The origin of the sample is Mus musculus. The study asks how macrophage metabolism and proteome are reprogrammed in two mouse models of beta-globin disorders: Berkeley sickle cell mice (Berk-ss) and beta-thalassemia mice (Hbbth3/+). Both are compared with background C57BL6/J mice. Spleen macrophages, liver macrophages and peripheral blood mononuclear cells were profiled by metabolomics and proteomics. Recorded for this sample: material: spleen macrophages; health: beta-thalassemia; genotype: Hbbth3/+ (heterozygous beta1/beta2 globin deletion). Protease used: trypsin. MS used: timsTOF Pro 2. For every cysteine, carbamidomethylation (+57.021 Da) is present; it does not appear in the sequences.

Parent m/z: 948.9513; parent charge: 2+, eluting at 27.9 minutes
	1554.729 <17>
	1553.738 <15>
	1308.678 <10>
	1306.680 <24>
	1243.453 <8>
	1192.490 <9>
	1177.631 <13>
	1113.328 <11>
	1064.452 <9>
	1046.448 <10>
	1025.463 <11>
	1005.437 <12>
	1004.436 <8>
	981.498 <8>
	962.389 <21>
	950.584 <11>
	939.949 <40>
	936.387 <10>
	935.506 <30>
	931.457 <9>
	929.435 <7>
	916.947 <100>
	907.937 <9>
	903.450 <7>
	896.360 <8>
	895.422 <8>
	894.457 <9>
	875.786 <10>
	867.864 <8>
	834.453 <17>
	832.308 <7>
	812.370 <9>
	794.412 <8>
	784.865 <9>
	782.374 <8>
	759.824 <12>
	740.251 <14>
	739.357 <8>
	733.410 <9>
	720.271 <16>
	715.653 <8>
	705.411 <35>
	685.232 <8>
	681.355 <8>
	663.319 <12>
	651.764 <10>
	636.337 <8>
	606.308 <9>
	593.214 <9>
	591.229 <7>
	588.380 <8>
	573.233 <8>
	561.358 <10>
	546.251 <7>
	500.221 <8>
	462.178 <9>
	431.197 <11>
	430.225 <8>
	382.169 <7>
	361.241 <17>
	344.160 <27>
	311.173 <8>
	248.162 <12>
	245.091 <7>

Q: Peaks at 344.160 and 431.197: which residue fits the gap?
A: The step is 87.037; serine (S) has residue mass 87.032 and matches it.

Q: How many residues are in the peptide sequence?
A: Residue count: 17.

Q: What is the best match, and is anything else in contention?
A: M(ox)PVSCEELTEGSSLLTK, probability 0.99

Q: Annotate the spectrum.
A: y2 (248.162) | y3 (361.241) | y5 (561.358) | y7 (705.411) | y8 (834.453) | y9 (935.506) | y11 (1177.631) | y12 (1306.680) | y14 (1553.738) | b2 (245.091) | b3 (344.160) | b4 (431.197) | b5 (591.229) | b6 (720.271) | b8 (962.389) | b10 (1192.490) | precursor-CH4SO++ (916.947) | precursor-H2O++ (939.949) | int PVSCE (573.233) | y14 isotope (1554.729)

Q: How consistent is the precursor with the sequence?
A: The calculated m/z equals 948.9501; accordingly, the error equals +1.3 ppm.

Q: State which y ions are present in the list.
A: y2, y3, y5, y7, y8, y9, y11, y12 and y14.

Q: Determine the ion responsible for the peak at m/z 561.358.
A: The peak at m/z 561.358 is y5: the last 5 residues (SLLTK), charge 1+.

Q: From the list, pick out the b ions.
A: b2, b3, b4, b5, b6, b8 and b10.